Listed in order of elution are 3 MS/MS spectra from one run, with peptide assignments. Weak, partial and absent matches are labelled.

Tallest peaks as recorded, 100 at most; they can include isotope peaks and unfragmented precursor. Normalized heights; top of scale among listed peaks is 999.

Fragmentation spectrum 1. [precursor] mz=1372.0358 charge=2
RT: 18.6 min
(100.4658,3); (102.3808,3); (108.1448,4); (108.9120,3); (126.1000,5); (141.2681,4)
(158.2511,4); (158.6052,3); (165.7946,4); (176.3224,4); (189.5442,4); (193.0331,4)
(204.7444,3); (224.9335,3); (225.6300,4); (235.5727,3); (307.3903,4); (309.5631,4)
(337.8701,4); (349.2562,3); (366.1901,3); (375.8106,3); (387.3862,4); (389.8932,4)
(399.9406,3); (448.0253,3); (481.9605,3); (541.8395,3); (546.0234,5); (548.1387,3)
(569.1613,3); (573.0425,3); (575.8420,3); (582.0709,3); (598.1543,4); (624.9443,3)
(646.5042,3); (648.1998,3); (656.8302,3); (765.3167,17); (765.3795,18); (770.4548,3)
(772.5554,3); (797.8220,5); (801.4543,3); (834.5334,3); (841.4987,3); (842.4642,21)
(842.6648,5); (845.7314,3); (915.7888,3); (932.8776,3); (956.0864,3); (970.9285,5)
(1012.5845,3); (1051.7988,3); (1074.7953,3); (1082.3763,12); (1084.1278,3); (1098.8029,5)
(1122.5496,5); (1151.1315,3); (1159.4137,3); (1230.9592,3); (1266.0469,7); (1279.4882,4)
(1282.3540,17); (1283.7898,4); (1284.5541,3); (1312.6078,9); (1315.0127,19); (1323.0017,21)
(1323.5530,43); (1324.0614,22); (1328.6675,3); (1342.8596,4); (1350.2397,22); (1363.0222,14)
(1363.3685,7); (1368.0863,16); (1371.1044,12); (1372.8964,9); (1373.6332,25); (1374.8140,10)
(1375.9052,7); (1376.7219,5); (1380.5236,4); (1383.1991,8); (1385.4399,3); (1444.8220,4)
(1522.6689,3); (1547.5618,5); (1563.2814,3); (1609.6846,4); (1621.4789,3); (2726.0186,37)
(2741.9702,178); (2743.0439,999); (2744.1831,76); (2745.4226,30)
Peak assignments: none made
Candidates: unidentified

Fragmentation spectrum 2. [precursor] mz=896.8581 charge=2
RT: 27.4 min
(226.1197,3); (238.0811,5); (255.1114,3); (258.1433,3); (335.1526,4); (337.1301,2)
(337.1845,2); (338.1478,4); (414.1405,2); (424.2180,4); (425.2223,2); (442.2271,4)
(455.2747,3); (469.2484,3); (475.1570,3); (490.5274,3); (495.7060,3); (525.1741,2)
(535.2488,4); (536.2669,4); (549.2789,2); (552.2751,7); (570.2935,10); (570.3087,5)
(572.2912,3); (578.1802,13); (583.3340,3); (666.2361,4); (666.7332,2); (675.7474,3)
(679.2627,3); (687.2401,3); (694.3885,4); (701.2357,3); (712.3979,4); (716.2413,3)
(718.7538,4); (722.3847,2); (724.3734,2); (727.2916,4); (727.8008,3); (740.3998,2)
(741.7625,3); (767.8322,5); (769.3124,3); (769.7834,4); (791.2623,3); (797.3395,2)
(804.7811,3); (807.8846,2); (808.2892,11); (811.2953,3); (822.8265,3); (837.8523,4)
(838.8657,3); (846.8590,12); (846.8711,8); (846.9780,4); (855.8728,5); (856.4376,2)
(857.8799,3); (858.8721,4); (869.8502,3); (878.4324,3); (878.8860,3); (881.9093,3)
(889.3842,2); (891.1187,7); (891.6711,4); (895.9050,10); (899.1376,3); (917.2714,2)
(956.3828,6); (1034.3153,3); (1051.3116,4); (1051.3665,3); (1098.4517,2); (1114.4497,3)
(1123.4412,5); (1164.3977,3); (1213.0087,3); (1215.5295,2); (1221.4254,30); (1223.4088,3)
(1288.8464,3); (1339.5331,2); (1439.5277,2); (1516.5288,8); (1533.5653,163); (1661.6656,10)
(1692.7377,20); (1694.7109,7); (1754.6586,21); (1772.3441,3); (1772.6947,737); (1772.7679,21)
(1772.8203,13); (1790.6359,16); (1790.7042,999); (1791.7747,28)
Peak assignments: none made
Candidates: unknown

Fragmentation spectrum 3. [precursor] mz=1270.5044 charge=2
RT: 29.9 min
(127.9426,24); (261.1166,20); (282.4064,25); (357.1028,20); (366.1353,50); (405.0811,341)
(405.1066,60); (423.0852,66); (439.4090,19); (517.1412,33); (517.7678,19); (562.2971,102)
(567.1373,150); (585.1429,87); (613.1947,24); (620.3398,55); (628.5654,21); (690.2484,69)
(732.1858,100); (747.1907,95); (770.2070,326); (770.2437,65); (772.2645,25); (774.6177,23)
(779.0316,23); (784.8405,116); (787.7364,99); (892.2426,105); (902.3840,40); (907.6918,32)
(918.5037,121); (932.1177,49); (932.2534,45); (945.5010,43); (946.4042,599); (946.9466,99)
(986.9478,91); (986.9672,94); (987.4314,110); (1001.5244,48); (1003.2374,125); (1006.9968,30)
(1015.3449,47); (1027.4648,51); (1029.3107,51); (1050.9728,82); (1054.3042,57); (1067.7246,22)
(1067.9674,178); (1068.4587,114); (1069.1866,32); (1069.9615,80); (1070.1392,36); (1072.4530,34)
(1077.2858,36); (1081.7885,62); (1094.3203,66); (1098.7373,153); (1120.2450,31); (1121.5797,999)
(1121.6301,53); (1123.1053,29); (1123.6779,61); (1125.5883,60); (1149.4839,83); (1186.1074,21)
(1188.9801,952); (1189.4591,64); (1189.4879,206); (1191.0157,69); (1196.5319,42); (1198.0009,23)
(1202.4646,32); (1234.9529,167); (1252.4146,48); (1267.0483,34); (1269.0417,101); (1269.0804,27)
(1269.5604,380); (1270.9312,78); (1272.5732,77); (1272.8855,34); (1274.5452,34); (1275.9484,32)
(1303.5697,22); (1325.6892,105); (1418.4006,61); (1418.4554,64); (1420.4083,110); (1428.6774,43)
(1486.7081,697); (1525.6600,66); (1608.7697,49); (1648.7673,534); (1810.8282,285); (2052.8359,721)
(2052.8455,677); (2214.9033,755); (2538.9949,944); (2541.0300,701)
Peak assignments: none made
Candidates: no reliable match

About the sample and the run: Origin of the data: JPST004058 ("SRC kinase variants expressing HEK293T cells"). Species sampled: Homo sapiens. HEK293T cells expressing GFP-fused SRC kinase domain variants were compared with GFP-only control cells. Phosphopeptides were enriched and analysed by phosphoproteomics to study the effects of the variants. Experimental condition: strain: HEK293T; material: cell lysate; extract: TiO2 phosphopeptide enrichment. Protein digestion was performed with trypsin.